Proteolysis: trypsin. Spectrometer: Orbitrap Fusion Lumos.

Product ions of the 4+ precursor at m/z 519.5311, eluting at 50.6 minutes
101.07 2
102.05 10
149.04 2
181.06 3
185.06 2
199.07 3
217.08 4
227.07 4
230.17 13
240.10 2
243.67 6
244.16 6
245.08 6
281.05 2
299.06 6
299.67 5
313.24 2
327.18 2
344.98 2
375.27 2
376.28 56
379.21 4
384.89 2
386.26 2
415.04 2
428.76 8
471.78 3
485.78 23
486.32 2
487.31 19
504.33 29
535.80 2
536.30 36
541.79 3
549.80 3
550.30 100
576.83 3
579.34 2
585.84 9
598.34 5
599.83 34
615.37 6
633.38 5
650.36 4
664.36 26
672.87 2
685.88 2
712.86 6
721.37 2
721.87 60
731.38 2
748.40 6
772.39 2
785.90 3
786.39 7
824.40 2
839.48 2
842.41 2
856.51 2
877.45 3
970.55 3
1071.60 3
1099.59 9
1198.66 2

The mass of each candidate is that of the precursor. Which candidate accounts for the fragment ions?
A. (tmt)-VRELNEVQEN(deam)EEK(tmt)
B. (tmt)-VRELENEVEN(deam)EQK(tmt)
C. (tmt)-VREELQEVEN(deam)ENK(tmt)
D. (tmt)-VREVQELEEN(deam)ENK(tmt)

Answer: B ((tmt)-VRELENEVEN(deam)EQK(tmt)).

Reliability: confident
Peak identities: imm Q = 101.07, imm E = 102.05, int. EN(deam)-CO = 217.08, int. EN(deam)-H2O = 227.07, intact tag = 230.17, y2-NH3²⁺ = 244.16, int. EN(deam) = 245.08, y1 = 376.28, b5²⁺ = 428.76, b6²⁺ = 485.78, y2-H2O = 486.32, y2-NH3 = 487.31, y2 = 504.33, b7-NH3²⁺ = 541.79, b7²⁺ = 550.30, b8²⁺ = 599.83, y3-H2O = 615.37, y3 = 633.38, b9²⁺ = 664.36, b10-H2O²⁺ = 712.86, b10²⁺ = 721.87, y4 = 748.40, b11²⁺ = 786.39, b5-NH3 = 839.48, b5 = 856.51, y5 = 877.45, b6 = 970.55, a7 = 1071.60, b7 = 1099.59, b8 = 1198.66